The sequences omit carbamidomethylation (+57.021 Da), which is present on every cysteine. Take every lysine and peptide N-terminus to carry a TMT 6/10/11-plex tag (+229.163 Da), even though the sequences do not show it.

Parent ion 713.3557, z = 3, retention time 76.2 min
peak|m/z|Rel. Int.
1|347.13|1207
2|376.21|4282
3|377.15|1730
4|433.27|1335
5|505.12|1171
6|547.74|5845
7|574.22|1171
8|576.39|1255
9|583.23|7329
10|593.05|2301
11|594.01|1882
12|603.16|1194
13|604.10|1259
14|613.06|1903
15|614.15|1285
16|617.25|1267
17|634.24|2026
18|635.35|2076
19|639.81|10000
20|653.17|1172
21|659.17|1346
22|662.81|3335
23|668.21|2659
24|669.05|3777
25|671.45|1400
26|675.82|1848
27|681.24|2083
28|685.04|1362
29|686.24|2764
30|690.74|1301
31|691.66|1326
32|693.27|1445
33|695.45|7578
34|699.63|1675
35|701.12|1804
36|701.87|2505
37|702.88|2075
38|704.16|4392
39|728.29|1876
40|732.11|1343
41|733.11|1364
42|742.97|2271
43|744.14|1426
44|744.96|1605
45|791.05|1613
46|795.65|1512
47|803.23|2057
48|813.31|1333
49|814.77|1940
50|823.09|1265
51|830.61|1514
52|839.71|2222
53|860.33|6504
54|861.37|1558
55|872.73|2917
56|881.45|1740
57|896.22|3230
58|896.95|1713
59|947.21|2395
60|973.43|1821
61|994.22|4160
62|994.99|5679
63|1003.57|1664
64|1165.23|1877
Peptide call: SPYVDDMGAIGDEVITLN
Reliability: high, 90%
Mods: only the fixed ones | Molecular formula: C90[13C]4H149N20[15N]O33S | Precursor error: +0.0 ppm | Share of listed intensity explained: 24% | Bonds covered: 6 of 17 | Protein match: VWFA and cache domain-containing protein 1 (CACHD1, Q5VU97) | Peptide ends: one end was not made by the enzyme
Peak labels: y3 347.13 | b9^2 583.23 | b10^2 639.81 | y7 803.23 | y8 860.33 | y8 iso1 861.37 | b15^2 896.22 | b16^2 947.21 | y9 973.43 | b17^2 1003.57

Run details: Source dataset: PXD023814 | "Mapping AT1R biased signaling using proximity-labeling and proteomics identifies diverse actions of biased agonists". Organism(s): Homo sapiens. Digestion: trypsin. These are CID spectra. The fragment scans are low resolution (about ±0.5 m/z).